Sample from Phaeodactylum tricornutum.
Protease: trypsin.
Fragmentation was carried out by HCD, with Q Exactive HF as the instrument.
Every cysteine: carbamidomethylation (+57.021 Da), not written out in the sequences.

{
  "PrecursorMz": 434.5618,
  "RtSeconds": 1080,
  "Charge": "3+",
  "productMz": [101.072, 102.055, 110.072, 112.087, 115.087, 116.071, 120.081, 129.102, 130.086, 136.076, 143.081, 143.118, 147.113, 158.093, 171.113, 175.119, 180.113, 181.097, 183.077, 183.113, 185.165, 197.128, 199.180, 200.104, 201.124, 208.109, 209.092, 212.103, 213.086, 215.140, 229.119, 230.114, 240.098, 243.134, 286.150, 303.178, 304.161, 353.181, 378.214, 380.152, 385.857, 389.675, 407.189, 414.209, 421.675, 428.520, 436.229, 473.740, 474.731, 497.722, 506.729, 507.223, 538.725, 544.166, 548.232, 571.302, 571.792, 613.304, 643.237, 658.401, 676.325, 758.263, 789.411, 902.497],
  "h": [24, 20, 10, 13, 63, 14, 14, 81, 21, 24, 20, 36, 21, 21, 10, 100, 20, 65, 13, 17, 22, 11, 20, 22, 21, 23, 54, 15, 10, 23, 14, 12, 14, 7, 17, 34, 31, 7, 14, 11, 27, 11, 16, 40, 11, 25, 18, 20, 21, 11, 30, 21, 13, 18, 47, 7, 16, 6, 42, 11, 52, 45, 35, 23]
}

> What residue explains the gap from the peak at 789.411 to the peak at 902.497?
A residue mass of 113.084, that of leucine or isoleucine (L/I), matches the observed gap of 113.086.

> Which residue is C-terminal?
Residue: arginine (R).

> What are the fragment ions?
175.119 -> y1 | 115.087 -> a2 | 676.325 -> y5 | 548.232 -> y4 | 789.411 -> y6 | 304.161 -> y2 | 101.072 -> immonium Q | 902.497 -> y7 | 158.093 -> y1-NH3 | 143.081 -> b2 | 102.055 -> immonium E | 286.150 -> y2-H2O | 571.792 -> y9-NH3++ | 112.087 -> immonium R-NH3 | 571.302 -> y9-H2O++

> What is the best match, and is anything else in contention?
#1 AAQELLKDEER | 99%